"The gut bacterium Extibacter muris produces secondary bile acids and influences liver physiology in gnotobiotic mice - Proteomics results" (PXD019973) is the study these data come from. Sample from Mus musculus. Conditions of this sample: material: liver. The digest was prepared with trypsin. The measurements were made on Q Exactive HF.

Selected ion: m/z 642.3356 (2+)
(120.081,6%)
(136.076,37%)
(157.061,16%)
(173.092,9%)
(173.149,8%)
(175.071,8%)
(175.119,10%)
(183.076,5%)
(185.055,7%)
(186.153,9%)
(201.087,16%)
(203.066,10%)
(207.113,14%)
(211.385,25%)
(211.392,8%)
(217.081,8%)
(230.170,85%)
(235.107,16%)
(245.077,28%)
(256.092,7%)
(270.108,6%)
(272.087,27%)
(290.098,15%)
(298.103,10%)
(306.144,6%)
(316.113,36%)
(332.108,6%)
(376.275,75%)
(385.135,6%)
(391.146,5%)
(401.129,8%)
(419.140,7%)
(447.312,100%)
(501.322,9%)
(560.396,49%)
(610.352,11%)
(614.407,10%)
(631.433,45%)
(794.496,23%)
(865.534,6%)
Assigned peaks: 376.275 = y_1, 447.312 = y_2, 560.396 = y_3, 631.433 = y_4, 794.496 = y_5, 865.534 = y_6, 175.071 = b_2, 290.098 = b_3, 419.140 = b_4, 614.407 = y_4-NH3, 157.061 = b_2-H2O, 272.087 = b_3-H2O, 401.129 = b_4-H2O, 391.146 = a_4, 173.092 = internal EA-CO, 183.076 = internal EA-H2O, 185.055 = internal SD-H2O, 201.087 = internal EA, 203.066 = internal SD, 207.113 = internal AY-CO, 217.081 = internal DE-CO, 235.107 = internal AY, 245.077 = internal DE, 298.103 = internal DEA-H2O, 306.144 = internal AYA, 316.113 = internal DEA, 332.108 = internal SDE, 136.076 = immonium Y, 230.170 = whole tag
Peptide: SSDEAYAIAK(tmt)
Chance of being right: 99%
Mods: a TMT 6/10/11-plex tag on K10
Formula: C53[13C]4H91N12[15N]O20
Backbone bonds with an ion: 8 of 9
Source protein: Succinate--CoA ligase [ADP-forming] subunit beta, mitochondrial (Sucla2, Q9Z2I9)
Neutral mass: 1282.657 Da